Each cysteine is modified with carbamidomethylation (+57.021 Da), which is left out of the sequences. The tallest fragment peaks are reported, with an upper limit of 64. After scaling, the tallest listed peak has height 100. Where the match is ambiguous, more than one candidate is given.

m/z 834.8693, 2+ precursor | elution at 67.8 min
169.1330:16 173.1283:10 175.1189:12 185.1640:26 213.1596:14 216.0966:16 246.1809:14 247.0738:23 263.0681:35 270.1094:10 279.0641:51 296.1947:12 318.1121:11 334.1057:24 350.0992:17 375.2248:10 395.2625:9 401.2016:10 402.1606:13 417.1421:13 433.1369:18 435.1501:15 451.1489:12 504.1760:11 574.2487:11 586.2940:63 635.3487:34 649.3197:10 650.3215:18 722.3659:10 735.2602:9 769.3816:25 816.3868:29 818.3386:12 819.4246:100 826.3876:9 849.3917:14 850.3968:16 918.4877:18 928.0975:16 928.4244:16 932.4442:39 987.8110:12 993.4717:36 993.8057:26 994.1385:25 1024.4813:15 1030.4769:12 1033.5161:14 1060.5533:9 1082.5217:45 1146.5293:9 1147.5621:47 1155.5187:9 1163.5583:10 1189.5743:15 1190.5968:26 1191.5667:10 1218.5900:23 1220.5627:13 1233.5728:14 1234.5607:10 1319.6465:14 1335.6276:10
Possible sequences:
#1 M[Dioxidation]DATANDVPSPYEVK - 0.85
#2 other - 0.15
Elemental formula: C70H109N17O28S | Theoretical neutral mass: 1667.7349 Da | Error: -6.5 ppm | Intensity explained: 33% | Bonds covered: 11 of 14 | Observed mass: 1667.724 Da | Residues the ladder does not order: M1-D2, P11-Y12, V14-K15
Fragment annotation: y2 at 246.1809, b2 at 279.0641, b3 at 350.0992, y3 at 375.2248, internal-TAND at 402.1606, b4-H2O at 433.1369, b4 at 451.1489, b5-H2O at 504.1760, internal-PSPYE at 574.2487, y5 at 635.3487, y6 at 722.3659, y7 at 819.4246, y8 at 918.4877, y9 at 1033.5161, y10 at 1147.5621, y11 at 1218.5900, y12 at 1319.6465

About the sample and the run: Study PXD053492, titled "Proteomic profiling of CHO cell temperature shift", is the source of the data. The biological material was derived from Cricetulus griseus. Sample conditions: strain: CHO-K1 (monoclonal antibody producing); material: cells; medium: SFM-II; treatment: temperature shift to 31 °C. The digestion used trypsin. The spectra come from Orbitrap Eclipse, and fragmentation was by HCD.